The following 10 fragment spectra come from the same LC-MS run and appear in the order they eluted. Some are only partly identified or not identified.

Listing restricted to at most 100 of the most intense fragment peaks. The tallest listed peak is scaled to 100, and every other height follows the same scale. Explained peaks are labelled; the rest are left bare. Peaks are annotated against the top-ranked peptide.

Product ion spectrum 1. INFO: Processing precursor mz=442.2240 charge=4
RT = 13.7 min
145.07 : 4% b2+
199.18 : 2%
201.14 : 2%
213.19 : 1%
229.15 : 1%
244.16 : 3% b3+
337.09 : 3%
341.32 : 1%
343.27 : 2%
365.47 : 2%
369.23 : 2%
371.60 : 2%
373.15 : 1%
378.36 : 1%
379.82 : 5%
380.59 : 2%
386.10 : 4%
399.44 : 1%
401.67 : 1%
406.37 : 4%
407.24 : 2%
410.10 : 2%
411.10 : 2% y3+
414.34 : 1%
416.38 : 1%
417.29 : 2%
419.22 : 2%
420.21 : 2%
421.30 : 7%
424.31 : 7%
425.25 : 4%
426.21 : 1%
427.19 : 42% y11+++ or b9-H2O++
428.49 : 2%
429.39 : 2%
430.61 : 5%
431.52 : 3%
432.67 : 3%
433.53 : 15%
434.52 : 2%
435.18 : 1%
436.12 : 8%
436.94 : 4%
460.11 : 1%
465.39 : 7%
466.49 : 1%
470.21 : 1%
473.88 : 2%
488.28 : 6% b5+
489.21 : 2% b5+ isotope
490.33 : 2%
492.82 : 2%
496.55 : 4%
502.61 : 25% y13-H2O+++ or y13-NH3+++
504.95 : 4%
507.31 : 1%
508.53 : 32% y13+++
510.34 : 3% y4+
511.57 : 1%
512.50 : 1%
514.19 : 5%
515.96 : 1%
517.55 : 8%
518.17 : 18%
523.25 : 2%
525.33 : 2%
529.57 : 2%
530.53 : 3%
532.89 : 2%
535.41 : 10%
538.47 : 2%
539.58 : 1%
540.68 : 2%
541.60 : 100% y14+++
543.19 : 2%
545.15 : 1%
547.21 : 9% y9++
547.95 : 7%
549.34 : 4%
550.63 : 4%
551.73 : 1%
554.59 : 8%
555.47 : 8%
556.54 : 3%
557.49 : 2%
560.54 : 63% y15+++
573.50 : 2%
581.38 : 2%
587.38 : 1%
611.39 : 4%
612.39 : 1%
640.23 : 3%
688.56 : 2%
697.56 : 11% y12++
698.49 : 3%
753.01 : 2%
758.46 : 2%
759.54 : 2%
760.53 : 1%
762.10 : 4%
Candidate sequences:
- SGVEN[Deamidated]GKPTHFTVYTK [0.98]
Elemental formula: C79H120N20O26
Observed mass: 1764.867 Da

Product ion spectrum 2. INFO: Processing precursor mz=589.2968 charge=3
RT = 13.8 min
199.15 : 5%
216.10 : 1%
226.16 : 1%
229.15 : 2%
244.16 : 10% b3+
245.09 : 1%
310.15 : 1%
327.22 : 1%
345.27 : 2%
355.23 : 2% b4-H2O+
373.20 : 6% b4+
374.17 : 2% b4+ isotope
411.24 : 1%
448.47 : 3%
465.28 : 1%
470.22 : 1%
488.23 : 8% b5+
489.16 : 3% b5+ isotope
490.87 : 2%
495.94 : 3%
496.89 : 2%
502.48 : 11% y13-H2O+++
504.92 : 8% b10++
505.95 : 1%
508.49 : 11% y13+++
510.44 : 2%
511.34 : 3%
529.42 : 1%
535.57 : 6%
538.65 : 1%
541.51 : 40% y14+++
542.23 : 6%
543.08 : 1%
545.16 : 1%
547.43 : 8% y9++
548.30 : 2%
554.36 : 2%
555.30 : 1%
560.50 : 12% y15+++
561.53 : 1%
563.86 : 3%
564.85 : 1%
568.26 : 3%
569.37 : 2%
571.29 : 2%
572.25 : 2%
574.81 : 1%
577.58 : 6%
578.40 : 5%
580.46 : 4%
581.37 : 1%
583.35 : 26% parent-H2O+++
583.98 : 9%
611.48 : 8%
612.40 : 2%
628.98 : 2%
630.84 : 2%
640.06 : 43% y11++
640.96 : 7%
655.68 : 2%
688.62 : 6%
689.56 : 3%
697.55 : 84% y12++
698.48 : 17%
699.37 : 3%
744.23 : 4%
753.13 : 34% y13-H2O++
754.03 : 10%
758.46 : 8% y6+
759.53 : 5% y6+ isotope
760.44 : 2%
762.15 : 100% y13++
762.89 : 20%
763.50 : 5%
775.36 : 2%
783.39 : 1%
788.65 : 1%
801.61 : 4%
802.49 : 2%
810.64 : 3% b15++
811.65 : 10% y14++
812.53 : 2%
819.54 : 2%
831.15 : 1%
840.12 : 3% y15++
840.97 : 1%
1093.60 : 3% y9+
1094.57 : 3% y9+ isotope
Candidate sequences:
- SGVEN[Deamidated]GKPTHFTVYTK [0.99]
Elemental formula: C79H120N20O26
Observed mass: 1764.869 Da

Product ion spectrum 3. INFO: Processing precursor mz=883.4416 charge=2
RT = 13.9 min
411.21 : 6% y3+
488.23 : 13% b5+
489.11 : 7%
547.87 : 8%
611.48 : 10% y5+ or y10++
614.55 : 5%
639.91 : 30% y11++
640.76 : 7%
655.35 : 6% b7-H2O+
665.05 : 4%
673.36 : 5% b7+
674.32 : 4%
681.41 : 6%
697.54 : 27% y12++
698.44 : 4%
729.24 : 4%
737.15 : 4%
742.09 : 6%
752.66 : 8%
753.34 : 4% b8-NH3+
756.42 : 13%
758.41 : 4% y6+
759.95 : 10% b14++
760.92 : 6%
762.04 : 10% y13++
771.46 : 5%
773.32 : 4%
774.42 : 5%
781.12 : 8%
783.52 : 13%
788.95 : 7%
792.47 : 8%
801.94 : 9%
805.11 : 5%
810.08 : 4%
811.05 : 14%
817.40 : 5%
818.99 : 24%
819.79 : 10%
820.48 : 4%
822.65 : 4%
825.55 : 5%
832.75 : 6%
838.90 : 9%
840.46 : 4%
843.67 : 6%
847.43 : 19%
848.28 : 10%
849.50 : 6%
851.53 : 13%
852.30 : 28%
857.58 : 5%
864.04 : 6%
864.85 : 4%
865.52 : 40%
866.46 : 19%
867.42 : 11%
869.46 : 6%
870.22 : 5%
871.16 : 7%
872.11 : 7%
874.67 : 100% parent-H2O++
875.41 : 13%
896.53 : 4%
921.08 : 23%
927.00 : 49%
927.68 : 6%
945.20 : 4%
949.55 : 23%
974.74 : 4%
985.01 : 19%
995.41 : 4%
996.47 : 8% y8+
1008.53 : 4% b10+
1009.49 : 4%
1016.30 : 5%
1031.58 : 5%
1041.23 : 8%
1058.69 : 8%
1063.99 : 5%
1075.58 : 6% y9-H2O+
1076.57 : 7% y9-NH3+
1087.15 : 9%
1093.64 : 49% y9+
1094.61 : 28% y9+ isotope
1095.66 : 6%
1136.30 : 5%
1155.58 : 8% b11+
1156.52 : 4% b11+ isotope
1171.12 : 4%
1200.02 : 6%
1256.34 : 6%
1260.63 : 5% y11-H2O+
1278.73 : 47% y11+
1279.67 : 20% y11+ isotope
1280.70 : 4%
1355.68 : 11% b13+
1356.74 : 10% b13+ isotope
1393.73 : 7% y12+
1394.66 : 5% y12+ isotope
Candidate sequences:
- SGVEN[Deamidated]GKPTHFTVYTK [0.99]
Elemental formula: C79H120N20O26
Observed mass: 1764.869 Da

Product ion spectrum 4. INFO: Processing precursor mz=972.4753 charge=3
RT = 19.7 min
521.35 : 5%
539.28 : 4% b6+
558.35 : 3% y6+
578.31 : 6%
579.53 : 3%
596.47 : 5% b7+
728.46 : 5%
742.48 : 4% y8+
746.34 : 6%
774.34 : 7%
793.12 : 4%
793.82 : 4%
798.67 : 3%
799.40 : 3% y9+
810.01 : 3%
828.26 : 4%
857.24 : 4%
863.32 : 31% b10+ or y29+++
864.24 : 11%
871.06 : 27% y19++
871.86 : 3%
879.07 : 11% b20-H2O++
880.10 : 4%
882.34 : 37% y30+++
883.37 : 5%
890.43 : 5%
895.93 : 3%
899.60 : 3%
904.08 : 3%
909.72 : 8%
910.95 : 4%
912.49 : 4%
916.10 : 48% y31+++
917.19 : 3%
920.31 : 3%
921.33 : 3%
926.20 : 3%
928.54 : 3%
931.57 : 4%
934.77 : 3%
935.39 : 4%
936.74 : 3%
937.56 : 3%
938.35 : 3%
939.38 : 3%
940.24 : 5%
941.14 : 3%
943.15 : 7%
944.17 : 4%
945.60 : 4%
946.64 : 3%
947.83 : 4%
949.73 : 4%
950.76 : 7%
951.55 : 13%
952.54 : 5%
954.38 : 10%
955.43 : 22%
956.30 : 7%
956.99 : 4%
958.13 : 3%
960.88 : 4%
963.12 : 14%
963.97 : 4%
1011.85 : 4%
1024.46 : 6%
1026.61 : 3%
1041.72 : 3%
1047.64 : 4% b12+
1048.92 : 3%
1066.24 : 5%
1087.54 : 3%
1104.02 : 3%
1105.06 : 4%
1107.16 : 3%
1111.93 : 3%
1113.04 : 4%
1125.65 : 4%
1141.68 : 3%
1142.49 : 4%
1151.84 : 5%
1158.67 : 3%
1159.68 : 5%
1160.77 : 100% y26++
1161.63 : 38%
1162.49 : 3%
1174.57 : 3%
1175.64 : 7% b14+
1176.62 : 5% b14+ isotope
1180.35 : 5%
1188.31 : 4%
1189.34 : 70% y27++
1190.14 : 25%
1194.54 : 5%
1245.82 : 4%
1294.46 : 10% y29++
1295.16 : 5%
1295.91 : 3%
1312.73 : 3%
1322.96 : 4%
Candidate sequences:
- GLTGPIGPP[Oxidation]GP[Oxidation]AGAP[Oxidation]GDKGETGPSGP[Oxidation]AGPTGAR [0.20]
- GLTGPIGP[Oxidation]P[Oxidation]GPAGAP[Oxidation]GDKGETGPSGP[Oxidation]AGPTGAR [0.10]
Same sequence; the site is what is uncertain.
Observed mass: 2914.404 Da

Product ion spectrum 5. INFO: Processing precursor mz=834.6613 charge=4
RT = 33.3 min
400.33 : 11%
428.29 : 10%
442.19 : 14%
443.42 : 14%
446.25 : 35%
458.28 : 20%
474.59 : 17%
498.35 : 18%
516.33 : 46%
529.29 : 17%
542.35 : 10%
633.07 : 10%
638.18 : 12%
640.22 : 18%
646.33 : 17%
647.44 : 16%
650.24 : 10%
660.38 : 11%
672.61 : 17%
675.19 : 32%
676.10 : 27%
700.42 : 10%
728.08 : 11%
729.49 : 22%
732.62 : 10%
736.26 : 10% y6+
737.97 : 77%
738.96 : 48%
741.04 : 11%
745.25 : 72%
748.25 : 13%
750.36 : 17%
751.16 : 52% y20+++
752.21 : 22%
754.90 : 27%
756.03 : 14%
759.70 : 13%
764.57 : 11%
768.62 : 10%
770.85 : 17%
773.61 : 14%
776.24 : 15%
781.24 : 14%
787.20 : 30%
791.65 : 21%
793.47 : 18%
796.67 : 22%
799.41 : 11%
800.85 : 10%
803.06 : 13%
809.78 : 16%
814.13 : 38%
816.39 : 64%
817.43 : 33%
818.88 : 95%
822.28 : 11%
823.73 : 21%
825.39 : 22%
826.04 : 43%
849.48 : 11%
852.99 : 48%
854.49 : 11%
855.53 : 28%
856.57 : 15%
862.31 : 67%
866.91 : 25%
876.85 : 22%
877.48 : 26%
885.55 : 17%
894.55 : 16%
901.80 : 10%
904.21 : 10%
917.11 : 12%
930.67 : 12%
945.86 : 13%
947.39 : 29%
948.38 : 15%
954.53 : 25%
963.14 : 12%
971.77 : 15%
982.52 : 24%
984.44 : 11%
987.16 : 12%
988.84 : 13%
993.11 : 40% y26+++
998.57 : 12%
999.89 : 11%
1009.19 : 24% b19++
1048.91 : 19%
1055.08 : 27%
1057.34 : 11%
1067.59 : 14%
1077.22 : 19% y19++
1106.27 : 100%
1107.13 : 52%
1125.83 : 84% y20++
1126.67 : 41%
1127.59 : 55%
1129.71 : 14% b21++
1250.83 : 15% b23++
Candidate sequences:
- TAADHHTITHPGTGEVYVELQELVM[Oxidation]DGKNR via the M+1 peak [0.95]
Elemental formula: C142H224N42O49S
Observed mass: 3334.616 Da (M+1 peak)

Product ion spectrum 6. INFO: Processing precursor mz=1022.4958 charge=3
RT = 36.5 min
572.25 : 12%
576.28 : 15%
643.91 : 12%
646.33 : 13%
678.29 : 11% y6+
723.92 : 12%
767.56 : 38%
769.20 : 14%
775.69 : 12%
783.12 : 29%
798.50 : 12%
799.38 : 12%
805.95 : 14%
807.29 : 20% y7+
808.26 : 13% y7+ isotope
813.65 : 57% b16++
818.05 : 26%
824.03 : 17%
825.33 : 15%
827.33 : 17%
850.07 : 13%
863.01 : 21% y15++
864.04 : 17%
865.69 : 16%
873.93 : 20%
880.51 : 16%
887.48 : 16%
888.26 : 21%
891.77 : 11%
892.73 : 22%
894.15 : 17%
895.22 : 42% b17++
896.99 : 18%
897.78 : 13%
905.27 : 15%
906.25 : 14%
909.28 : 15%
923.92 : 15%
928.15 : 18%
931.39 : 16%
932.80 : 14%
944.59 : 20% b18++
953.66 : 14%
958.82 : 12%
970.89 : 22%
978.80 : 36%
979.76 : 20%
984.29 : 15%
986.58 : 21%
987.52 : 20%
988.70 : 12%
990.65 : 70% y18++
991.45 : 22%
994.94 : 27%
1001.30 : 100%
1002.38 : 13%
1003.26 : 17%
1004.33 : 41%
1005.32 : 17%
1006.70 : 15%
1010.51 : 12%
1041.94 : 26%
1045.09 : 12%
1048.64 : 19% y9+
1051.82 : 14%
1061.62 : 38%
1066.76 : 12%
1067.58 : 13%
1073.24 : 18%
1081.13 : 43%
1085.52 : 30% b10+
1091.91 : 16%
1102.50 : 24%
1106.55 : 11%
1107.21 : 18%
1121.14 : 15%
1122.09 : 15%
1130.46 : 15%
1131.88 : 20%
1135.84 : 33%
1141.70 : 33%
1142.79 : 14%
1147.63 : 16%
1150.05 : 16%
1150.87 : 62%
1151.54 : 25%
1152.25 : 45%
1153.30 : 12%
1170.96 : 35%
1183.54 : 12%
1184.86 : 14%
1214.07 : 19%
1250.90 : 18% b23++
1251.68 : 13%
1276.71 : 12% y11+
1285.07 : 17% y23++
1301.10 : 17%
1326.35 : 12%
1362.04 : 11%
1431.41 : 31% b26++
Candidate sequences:
- TAADHHTITHPGTGEVYVELQELVM[Oxidation]DGK via the M+1 peak [0.70]
Observed mass: 3064.466 Da (M+1 peak)

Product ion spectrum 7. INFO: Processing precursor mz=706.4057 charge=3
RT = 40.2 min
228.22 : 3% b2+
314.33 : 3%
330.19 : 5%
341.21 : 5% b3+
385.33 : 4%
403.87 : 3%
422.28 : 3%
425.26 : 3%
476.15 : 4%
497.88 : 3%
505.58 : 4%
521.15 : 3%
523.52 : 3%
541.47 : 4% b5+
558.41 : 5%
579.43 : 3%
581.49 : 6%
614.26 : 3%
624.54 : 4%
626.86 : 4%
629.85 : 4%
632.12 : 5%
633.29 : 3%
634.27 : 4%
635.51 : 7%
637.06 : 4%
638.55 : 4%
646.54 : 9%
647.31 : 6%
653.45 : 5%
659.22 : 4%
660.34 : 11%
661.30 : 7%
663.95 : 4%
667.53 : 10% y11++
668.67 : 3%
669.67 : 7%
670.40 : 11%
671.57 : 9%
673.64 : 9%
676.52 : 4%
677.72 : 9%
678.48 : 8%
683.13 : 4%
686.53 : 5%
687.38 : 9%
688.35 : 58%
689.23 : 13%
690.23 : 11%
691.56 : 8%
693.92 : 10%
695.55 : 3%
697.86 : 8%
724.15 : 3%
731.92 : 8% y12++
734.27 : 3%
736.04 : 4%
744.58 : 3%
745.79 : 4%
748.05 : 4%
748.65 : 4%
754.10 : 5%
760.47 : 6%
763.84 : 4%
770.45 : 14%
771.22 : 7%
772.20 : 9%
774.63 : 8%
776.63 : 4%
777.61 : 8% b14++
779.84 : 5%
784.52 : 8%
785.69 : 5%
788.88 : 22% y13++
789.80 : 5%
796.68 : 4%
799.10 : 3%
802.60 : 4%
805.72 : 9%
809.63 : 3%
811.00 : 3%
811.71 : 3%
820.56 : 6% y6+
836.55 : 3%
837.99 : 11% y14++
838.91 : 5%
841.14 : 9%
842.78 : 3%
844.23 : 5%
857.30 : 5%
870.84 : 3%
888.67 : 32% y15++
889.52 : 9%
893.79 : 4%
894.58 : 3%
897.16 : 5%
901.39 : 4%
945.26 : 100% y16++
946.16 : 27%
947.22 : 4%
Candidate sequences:
- VKLTVLEGDILDEQFLKR via the M+1 peak [0.99]
Elemental formula: C96H162N24O29
Observed mass: 2116.195 Da (M+1 peak)

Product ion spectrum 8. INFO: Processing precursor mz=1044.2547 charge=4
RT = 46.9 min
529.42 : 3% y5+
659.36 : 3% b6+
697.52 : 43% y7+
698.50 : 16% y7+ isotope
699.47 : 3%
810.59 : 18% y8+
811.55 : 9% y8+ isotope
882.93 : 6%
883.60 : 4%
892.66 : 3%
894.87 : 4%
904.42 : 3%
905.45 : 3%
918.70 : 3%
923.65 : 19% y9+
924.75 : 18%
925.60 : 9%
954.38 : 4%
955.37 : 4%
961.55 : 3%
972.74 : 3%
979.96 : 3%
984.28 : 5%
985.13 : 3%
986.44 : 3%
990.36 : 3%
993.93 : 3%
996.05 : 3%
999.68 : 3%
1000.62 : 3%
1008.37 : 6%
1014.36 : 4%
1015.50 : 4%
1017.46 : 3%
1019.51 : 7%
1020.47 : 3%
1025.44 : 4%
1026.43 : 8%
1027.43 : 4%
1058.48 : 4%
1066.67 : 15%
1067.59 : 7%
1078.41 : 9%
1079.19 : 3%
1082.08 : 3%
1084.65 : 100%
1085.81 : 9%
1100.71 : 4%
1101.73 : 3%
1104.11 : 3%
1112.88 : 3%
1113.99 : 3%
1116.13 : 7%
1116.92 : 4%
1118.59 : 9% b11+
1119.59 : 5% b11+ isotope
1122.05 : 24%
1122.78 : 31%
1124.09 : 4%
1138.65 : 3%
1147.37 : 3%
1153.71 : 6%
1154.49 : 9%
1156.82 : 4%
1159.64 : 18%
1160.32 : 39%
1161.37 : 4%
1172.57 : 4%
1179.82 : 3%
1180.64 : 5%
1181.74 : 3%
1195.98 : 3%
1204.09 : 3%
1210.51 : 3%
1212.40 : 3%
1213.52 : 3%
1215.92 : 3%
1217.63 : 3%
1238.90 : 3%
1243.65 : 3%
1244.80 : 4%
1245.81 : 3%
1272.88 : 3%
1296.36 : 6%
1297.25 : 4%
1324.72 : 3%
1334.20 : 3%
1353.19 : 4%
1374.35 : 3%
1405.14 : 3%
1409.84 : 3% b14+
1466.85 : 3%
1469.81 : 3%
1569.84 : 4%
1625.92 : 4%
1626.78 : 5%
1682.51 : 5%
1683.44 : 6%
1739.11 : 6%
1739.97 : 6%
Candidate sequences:
- VSM[Oxidation]LVLGTGDEPPPEEQNHDNDSDDVESNLLLPAGIALR via the M+1 peak [0.85]
Elemental formula: C176H282N48O67S
Observed mass: 4172.990 Da (M+1 peak)

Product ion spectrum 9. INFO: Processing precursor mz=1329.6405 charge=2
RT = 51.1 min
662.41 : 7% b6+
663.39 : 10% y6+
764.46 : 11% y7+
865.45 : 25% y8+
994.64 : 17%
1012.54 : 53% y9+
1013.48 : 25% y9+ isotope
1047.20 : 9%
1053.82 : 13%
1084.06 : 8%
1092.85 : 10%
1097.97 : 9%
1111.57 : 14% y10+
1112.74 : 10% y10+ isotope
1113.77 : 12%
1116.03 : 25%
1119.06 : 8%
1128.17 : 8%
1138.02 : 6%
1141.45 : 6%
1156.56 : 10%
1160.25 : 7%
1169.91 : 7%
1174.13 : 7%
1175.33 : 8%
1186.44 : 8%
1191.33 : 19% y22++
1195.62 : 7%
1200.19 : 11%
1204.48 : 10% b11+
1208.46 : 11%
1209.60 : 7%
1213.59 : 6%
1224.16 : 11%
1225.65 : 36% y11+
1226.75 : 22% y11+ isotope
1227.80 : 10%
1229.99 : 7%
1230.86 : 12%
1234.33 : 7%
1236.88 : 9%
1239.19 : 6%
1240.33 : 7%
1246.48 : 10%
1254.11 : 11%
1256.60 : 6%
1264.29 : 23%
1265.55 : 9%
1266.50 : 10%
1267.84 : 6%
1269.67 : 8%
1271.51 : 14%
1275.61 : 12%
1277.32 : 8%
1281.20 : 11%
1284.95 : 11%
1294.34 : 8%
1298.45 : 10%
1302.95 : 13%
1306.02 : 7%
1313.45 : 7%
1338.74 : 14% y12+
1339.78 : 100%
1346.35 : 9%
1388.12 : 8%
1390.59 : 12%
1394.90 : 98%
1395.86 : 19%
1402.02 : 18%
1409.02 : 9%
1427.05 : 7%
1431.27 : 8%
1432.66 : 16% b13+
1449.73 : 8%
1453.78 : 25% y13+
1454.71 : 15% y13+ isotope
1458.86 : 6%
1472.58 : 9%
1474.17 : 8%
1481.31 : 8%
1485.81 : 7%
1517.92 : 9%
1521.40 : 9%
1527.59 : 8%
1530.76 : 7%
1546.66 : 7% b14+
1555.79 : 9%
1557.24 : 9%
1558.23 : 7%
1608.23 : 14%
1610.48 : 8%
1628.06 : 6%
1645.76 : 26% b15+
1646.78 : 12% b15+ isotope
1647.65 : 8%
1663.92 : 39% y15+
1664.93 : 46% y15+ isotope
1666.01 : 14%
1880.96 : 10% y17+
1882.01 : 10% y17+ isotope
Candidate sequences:
- LYAQDADGC[Carbamidomethyl]PIDINVFTTGNGIFR via the M+1 peak [0.99]
Elemental formula: C117H177N31O38S
Observed mass: 2657.266 Da (M+1 peak)

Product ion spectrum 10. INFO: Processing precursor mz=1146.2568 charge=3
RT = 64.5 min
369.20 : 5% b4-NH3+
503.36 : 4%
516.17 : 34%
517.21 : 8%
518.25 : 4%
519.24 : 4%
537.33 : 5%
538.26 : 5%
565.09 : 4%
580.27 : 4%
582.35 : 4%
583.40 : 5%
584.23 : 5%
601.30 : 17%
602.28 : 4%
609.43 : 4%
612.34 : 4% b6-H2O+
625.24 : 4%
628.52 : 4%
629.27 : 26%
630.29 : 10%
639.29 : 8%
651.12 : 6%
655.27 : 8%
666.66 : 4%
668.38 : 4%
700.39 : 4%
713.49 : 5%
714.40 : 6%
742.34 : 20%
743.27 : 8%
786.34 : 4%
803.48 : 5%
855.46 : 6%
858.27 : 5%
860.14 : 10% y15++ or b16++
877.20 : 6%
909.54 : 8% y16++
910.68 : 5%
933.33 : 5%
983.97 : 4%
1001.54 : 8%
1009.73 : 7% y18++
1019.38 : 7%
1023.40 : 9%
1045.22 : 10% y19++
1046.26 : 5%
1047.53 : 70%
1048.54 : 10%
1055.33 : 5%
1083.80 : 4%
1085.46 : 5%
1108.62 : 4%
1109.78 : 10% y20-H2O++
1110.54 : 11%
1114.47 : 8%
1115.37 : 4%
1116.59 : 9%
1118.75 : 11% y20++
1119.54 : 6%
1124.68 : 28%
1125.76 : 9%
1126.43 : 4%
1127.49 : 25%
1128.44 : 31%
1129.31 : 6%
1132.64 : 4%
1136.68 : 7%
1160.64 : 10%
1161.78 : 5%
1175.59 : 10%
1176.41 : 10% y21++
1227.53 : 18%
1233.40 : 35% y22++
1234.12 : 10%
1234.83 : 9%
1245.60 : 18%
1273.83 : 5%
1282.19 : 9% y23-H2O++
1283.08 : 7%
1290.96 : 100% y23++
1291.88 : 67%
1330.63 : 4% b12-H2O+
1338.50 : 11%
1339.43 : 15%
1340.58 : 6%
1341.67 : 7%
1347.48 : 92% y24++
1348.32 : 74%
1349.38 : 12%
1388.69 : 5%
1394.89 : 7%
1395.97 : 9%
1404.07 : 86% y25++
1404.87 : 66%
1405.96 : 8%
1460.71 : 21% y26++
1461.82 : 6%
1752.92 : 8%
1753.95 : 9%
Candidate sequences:
- QAADMILLDDN[Deamidated]FASIVTGVEEGRLIFDNLKK [0.85]
Elemental formula: C152H246N38O50S
Observed mass: 3435.749 Da

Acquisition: Organism of origin: Equus caballus. Protease: trypsin. What were the spectra measured on? Orbitrap Fusion. Fragments were measured at unit resolution, so match them within 0.5 m/z.